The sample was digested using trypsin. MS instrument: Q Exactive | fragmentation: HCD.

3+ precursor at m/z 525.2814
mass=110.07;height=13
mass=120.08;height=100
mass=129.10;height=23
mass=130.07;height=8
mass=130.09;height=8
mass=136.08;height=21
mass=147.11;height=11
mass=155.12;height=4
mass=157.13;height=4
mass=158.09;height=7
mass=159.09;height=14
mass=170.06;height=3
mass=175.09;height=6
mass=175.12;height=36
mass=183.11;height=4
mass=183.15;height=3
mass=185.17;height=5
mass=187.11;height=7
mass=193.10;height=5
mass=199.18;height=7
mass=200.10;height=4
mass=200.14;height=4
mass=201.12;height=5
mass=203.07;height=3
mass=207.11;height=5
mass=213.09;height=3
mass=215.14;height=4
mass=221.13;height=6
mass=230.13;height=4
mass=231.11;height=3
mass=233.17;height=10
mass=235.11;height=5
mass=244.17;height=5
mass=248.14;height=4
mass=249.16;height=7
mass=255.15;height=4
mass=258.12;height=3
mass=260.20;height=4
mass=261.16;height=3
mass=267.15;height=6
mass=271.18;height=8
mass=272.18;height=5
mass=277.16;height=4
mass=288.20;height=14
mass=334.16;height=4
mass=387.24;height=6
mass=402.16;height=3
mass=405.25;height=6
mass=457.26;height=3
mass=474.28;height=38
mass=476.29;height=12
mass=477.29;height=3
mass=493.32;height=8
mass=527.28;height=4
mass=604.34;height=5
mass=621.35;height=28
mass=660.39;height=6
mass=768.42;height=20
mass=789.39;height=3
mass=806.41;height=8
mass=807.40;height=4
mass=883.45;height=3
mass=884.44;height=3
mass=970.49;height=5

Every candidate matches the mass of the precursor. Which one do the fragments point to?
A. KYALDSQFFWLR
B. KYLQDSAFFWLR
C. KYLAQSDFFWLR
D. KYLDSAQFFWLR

Answer: C

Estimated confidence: high
Assignments: 120.08 imm. F, 474.28 y3, 175.12 y1, 621.35 y4, 136.08 imm. Y, 768.42 y5, 159.09 imm. W, 288.20 y2, 476.29 b4, 271.18 y2-NH3, 806.41 b7, 158.09 y1-NH3, 249.16 internal YL-CO, 405.25 b3, 387.24 b3-H2O, 604.34 b5, 970.49 y7, 277.16 internal YL, 200.10 internal AQ, 334.16 internal FW, 883.45 y6, 789.39 b7-NH3, 402.16 internal AQSD, 203.07 internal SD, 457.26 y3-NH3